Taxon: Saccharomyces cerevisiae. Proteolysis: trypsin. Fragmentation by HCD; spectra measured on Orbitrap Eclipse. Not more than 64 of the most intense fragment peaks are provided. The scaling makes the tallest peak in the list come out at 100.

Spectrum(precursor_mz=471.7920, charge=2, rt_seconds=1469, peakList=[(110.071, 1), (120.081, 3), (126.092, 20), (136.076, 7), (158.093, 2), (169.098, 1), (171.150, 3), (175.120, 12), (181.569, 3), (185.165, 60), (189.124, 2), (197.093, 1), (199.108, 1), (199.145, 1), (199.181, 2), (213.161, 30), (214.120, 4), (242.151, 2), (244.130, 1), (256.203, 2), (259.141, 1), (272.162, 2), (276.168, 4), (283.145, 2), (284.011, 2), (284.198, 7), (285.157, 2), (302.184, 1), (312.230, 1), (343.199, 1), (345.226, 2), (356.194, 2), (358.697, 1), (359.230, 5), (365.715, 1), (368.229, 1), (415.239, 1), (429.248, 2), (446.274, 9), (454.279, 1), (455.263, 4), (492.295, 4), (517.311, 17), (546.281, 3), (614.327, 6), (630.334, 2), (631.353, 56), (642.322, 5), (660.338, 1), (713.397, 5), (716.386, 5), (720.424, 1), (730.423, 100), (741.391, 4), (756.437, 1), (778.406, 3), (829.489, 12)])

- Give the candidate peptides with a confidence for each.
  - LVVNAK[Acetyl]TR, 99%

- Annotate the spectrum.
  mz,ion
126.092,K(ac)-NH3 immonium
158.093,y1-NH3
171.150,VV-CO internal
175.120,y1
185.165,a2
199.145,VV internal
213.161,b2
214.120,VN internal
242.151,AK[Acetyl] internal
259.141,y2-NH3
272.162,K[Acetyl]T internal
276.168,y2
285.157,VNA internal
312.230,b3
343.199,AK[Acetyl]T internal
356.194,NAK[Acetyl] internal
365.715,y6²⁺
429.248,y3-NH3
446.274,y3
455.263,VNAK[Acetyl] internal
517.311,y4
614.327,y5-NH3
631.353,y5
713.397,y6-NH3
730.423,y6
829.489,y7